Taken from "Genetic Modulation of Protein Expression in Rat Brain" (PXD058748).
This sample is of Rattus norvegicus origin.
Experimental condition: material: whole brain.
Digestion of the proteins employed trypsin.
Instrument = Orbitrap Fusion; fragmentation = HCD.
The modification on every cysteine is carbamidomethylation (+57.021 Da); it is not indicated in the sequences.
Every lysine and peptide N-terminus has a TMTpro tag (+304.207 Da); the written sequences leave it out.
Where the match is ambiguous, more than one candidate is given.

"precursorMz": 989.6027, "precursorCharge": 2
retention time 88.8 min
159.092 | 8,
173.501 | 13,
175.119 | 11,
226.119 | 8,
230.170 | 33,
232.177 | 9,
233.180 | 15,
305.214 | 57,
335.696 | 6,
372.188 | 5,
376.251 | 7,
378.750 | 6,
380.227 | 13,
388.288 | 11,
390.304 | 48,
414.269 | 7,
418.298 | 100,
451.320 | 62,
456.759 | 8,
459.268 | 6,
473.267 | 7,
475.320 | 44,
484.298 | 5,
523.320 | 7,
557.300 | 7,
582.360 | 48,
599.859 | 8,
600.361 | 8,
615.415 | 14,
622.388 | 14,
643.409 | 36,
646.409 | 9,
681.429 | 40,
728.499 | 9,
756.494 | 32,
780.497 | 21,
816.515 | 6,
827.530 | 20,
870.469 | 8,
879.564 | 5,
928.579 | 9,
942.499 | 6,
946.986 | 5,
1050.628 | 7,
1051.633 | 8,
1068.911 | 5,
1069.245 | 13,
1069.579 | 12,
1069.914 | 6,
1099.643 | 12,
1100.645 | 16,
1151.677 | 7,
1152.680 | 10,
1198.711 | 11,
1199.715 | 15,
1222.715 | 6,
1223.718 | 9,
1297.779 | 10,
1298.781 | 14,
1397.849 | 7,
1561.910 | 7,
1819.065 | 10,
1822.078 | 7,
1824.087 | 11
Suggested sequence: LGPALATGNVVVMK, confident
PTMs: only the fixed ones
Molecular formula: C77[13C]14H158N18[15N]4O23S
Bonds covered: 11 of 13
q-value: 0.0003
Protein: Aldehyde dehydrogenase, mitochondrial (Aldh2, P11884)
Protein positions: 198-211
Order not fixed by the main ion series: P3-A4, G8-N9
Fragment assignments:
  418.298 b1
  451.320 y1
  305.214 cleaved tag
  582.360 y2
  390.304 a1
  475.320 b2
  681.429 y3
  643.409 b4
  756.494 b5
  780.497 y4
  827.530 b6
  1100.645 b9 isotope
  1199.715 b10 isotope
  615.415 a4
  1298.781 b11 isotope
  1099.643 b9
  1198.711 b10
  1297.779 b11
  728.499 a5
  928.579 b7
  1051.633 y7 isotope
  226.119 internal GPA
  1050.628 y7
  1151.677 y8
  1222.715 y9
  879.564 y5
  372.188 internal TGNV